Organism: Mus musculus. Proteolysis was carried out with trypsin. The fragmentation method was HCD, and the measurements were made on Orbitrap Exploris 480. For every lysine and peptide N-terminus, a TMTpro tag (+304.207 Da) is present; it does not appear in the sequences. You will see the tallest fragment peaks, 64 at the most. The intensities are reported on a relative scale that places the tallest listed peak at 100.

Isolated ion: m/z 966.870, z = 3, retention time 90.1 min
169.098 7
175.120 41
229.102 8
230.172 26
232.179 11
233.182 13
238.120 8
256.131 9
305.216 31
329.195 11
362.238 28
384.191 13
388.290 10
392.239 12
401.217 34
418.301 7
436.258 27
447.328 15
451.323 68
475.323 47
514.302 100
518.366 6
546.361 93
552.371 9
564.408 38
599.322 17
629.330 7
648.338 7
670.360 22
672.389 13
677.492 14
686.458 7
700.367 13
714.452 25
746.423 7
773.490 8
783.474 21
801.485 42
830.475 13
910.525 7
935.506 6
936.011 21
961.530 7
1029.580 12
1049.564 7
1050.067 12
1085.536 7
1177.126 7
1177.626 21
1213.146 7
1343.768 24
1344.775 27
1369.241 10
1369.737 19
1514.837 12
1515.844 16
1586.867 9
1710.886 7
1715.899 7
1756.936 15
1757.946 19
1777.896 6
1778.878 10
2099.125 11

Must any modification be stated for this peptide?
No.

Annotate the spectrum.
175.120 -> y1, 401.217 -> y3, 514.302 -> y4, 629.330 -> y5, 700.367 -> y6, 1343.768 -> y9, 672.389 -> y9^2+, 1514.837 -> y11, 1756.936 -> y14, 935.506 -> y15^2+, 1049.564 -> y17^2+, 1177.126 -> y20^2+, 362.238 -> b1, 475.323 -> b2, 546.361 -> b3, 714.452 -> b5, 801.485 -> b6, 1029.580 -> b8, 384.191 -> y3-NH3, 783.474 -> b6-H2O, 447.328 -> a2, 518.366 -> a3, 686.458 -> a5, 773.490 -> a6, 169.098 -> internal-AP, 229.102 -> internal-PM, 238.120 -> internal-PAS-H2O, 256.131 -> internal-PAS, 830.475 -> internal-PNKAD, 305.216 -> cleaved tag, 1050.067 -> y17^2+ 13C, 1344.775 -> y9 13C, 1515.844 -> y11 13C, 1757.946 -> y14 13C

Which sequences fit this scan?
GIAPASPMLGNAGNPNKADIPER, very high

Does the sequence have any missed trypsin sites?
1, on the C-terminal side of K17.

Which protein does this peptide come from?
MAP/microtubule affinity-regulating kinase 3 (Mark3, Q03141), residues 464 to 486.

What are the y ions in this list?
y1, y3, y4, y5, y6, y9, y11, y14, y15, y17 and y20.

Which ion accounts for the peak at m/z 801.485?
Ion b6 is the peak at m/z 801.485: the first 6 residues (GIAPAS), charge 1+.